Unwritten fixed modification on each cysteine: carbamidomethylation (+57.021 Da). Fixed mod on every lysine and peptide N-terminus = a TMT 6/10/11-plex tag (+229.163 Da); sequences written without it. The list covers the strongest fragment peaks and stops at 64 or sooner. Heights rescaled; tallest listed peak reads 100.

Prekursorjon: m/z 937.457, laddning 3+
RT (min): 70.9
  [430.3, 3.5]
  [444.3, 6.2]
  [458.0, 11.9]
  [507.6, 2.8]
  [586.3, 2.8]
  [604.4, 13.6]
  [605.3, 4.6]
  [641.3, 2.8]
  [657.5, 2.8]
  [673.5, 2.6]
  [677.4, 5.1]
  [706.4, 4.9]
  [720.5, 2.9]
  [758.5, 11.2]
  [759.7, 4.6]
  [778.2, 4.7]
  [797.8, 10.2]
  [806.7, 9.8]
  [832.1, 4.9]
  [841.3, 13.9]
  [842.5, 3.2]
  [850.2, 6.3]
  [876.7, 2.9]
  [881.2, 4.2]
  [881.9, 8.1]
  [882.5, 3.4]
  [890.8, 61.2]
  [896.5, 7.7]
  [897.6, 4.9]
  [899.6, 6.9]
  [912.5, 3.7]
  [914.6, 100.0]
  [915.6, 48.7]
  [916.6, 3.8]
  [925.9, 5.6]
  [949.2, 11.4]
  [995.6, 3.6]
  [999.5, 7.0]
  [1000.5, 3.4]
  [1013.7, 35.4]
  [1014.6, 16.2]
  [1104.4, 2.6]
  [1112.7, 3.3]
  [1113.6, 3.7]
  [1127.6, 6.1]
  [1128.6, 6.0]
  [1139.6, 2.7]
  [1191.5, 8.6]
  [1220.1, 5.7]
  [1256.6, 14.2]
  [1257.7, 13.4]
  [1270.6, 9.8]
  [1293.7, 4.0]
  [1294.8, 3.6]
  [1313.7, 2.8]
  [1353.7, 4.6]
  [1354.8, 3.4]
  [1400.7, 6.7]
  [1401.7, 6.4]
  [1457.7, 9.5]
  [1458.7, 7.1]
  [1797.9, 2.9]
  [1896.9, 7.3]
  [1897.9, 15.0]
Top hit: VDCPGPGSGAEGSGPGSVVPGSSGVGTPR
Chance of being right: 99%
PTMs: only the fixed ones
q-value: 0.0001
Organism: Homo sapiens
Fragment annotation: 914.6 [y10], 890.8 [b18-H2O(2+)], 915.6 [y10 isotope], 1013.7 [y11], 1014.6 [y11 isotope], 1256.6 [b11], 604.4 [b3], 1257.7 [b11 isotope], 458.0 [y10(2+)], 949.2 [b19(2+)], 758.5 [b5], 797.8 [b16-H2O(2+)], 1270.6 [b27(2+)], 806.7 [b16(2+)], 1457.7 [b14], 1191.5 [b25(2+)], 896.5 [y10-H2O], 1896.9 [b19], 1458.7 [b14 isotope], 999.5 [b8], 899.6 [b18(2+)], 1400.7 [b13], 1401.7 [b13 isotope], 444.3 [b2], 1127.6 [b10], 677.4 [y15(2+)], 897.6 [y10-H2O isotope], 1353.7 [y15], 759.7 [b5 isotope], 605.3 [b3 isotope], 912.5 [b7], 995.6 [y11-H2O], 430.3 [y4], 1000.5 [b8 isotope], 1354.8 [y15 isotope], 1112.7 [y12], 1797.9 [b18], 720.5 [b14-H2O(2+)], 1313.7 [b12], 673.5 [y7]

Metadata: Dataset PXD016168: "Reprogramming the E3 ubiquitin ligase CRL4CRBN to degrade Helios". Origin (species): Homo sapiens. enzyme=trypsin. Note that the data were acquired on Orbitrap Fusion Lumos with CID fragmentation. Expect fragment mass errors of up to 0.5 m/z.